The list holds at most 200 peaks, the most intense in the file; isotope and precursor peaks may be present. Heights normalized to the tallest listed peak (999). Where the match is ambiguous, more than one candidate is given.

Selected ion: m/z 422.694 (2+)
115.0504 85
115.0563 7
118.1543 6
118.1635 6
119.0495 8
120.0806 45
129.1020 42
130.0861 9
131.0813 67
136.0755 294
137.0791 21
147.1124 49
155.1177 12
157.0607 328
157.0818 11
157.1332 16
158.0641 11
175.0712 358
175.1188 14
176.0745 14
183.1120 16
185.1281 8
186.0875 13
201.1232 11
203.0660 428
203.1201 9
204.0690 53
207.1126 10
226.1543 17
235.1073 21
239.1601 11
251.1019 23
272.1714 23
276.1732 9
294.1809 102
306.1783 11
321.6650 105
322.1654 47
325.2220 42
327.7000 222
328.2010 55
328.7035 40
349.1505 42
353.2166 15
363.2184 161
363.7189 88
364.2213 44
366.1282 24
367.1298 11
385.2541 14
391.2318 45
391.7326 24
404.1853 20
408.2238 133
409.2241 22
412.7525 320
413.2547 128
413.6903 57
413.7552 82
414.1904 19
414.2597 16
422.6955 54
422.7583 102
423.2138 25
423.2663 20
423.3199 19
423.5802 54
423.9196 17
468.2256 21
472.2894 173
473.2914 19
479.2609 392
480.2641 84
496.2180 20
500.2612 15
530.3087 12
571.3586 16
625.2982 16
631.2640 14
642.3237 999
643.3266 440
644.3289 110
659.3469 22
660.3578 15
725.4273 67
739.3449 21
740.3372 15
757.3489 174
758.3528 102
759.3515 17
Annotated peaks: 147.1124 is y1 | 294.1809 is y2 | 408.2238 is y3 | 479.2609 is y4 | 642.3237 is y5 | 321.6650 is y5(2+) | 757.3489 is y6 | 203.0660 is b2 | 366.1282 is b3 | 129.1020 is y1-H2O | 130.0861 is y1-NH3 | 625.2982 is y5-NH3 | 739.3449 is y6-H2O | 175.0712 is a2 | 413.6903 is precursor-H2O(2+) | 422.6955 is precursor(2+) | 186.0875 is AN internal | 207.1126 is YA-CO internal | 235.1073 is YA internal | 349.1505 is YAN internal | 496.2180 is YANF internal | 120.0806 is imm F | 136.0755 is imm Y | 137.0791 is imm Y 13C | 176.0745 is a2 13C | 204.0690 is b2 13C | 322.1654 is y5(2+) 13C | 367.1298 is b3 13C | 409.2241 is y3 13C | 414.1904 is precursor-H2O(2+) 13C | 480.2641 is y4 13C | 643.3266 is y5 13C | 644.3289 is y5 13C2 | 758.3528 is y6 13C | 759.3515 is y6 13C2
Top hit: SDYANFK, probability 0.99
Mods: none
Chemical formula: C38H53N9O13
Calculated monoisotopic mass: 843.3763 Da
Matched intensity: 62%
Backbone bonds with an ion: 6 of 6
Measured neutral mass: 843.373 Da

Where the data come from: Sampled organism(s): Homo sapiens. Ion dissociation was performed by HCD.